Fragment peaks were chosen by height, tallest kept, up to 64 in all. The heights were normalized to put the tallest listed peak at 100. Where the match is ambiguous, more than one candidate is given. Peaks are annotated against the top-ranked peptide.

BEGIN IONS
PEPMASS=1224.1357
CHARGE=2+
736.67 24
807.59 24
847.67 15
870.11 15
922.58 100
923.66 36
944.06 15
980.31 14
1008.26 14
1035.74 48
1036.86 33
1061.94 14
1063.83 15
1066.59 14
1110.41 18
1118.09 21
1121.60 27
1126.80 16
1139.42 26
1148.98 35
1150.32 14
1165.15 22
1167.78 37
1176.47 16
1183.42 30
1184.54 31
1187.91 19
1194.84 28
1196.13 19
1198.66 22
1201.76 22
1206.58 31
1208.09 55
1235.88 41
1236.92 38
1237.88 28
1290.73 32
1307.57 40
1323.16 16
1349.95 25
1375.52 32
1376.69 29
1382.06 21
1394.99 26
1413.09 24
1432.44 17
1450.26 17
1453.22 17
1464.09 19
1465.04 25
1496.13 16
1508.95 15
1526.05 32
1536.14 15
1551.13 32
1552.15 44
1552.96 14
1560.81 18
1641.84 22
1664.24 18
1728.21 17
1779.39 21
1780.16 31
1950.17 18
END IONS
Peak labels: 736.67 y6, 807.59 y7 +A, 922.58 y8 +D, 1035.74 y9 +I, 1148.98 y10 +L, 1235.88 y11 +S, 1464.09 y13 +DL, 1551.13 y14 +S, 1664.24 y15 +L, 1139.42 y21++, 1413.09 b14, 1526.05 b15 +I, 1194.84 b12-H2O, 1394.99 b14-H2O, 1508.95 b15-NH3, 923.66 y8 13C, 1036.86 y9 13C, 1236.92 y11 13C
Sequence: VASQLGLDLSDLSLIDADVEAFR (strong)
Formula: C107H175N27O38; Monoisotopic mass: 2446.2591 Da; Share of listed intensity explained: 37%; Order taken from the database: V1-A2, S3-D8, D11-L12, D18-R23

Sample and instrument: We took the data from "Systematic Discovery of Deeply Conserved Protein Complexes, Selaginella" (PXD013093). The sample is from Selaginella moellendorffii. Recorded for this sample: run type: fraction series; material: green tissue; extract: native protein extract, size exclusion chromatography; fraction: SEC fraction 33. Protein digestion was performed with trypsin. Tandem mass spectra were obtained on Orbitrap Fusion Lumos. Fragment masses are of low resolution, good to about 0.5 m/z.